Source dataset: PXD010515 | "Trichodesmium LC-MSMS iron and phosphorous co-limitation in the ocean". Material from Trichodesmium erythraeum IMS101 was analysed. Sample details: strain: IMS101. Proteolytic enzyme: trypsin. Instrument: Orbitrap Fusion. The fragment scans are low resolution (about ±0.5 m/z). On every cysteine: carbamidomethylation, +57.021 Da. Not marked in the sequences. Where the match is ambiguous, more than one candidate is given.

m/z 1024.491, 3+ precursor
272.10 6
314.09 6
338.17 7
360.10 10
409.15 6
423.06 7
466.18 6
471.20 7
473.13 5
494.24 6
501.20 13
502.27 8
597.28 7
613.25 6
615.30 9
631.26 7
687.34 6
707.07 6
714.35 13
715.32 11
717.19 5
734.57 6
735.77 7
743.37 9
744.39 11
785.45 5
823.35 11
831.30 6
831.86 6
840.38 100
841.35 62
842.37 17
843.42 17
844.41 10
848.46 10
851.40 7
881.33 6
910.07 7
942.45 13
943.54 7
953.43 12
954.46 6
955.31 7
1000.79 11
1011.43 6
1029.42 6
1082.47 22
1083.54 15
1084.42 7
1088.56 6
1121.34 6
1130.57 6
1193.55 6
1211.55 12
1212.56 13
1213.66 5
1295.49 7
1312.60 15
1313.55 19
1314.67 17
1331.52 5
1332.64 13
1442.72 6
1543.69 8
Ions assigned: {"y2": 338.17, "y3": 501.20, "y5": 743.37, "y6": 840.38, "y7": 953.43, "y8": 1082.47, "y9": 1211.55, "y10": 1312.60, "b5": 615.30, "b6": 714.35, "b8": 942.45, "b9": 1029.42, "b10": 1130.57, "b12": 1331.52, "y4-NH3": 613.25, "y6-NH3": 823.35, "y9-H2O": 1193.55, "y10-NH3": 1295.49, "b5-H2O": 597.28, "b9-H2O": 1011.43, "b12-H2O": 1313.55, "b22-H2O++": 1212.56, "y6 iso1": 841.35, "b8 iso1": 943.54, "y7 iso1": 954.46, "y8 iso1": 1083.54, "b12-H2O iso1": 1314.67}
Likeliest peptide: KLEDEVEVSTSNPTTETEEIPLEYYR
P(correct): 99%
Competing matches: none found
Formula: C133H207N31O52 | Calculated mass: 3070.4506 Da | Matched intensity: 60% | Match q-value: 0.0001 | From protein: 8-amino-7-oxononanoate synthase (Tery_1973, Q113V0) | Species: Trichodesmium erythraeum | Measured neutral mass: 3070.451 Da